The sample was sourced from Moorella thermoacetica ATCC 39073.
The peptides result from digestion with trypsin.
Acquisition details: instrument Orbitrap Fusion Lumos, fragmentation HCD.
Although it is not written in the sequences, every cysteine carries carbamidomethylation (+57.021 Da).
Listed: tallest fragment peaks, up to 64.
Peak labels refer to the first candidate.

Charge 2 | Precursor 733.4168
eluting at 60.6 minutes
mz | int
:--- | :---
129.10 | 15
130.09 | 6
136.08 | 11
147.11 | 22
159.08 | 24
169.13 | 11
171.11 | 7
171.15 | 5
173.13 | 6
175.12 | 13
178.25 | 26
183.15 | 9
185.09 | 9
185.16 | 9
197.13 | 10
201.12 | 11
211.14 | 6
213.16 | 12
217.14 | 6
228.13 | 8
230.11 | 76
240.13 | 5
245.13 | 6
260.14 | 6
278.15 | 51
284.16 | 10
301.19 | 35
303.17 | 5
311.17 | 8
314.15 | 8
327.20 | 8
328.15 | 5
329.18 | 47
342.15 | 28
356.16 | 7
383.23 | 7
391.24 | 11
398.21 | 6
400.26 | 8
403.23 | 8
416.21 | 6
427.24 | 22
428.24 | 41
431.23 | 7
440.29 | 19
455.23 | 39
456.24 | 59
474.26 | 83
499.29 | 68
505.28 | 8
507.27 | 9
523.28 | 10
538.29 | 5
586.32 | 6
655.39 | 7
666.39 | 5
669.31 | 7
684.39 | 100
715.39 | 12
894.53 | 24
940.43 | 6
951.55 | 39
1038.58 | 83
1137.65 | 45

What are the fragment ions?
  147.11 y1 +K
  474.26 y4 +PTE
  684.39 y6 +PL
  894.53 y8 +PI
  951.55 y9 +G
  1038.58 y10 +S
  1137.65 y11 +V
  159.08 b2 +TG
  230.11 b3 +A
  329.18 b4 +V
  129.10 y1-H2O
  130.09 y1-NH3
  666.39 y6-H2O
  311.17 b4-H2O
  301.19 a4
  171.11 internal AV
  183.15 internal PI-CO
  211.14 internal PI
  228.13 internal GAV
  327.20 internal GAVV
  328.15 internal PTE
  538.29 internal PLPTE

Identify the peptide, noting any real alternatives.
1) TGAVVSGPIPLPTEK, near certain